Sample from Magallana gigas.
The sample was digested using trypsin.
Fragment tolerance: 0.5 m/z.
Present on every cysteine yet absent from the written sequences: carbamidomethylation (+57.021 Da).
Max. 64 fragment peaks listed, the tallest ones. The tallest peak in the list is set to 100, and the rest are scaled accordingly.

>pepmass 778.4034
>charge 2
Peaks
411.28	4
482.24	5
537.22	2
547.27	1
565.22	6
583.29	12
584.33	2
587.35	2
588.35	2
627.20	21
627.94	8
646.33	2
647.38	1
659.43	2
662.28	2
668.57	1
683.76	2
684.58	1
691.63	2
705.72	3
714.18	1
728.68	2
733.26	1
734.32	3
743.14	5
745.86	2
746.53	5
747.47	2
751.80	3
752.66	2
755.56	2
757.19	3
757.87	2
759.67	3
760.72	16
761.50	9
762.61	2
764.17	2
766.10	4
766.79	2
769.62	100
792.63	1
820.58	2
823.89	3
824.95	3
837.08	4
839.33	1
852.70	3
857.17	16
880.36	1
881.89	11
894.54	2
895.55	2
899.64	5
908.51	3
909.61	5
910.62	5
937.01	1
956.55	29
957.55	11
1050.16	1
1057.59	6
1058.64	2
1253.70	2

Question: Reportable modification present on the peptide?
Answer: Modifications to report: none.

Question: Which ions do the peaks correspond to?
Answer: y7 = 746.53, y9 +PL = 956.55, y10 +T = 1057.59, b4-NH3 = 411.28, b5-NH3 = 482.24, b6-NH3 = 583.29, parent-H2O^2 = 769.62, b6-NH3 iso1 = 584.33, y7 iso1 = 747.47, y9 iso1 = 957.55, y10 iso1 = 1058.64

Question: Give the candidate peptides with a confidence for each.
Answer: QPSDATPLSANDVLK
Estimated probability: 99%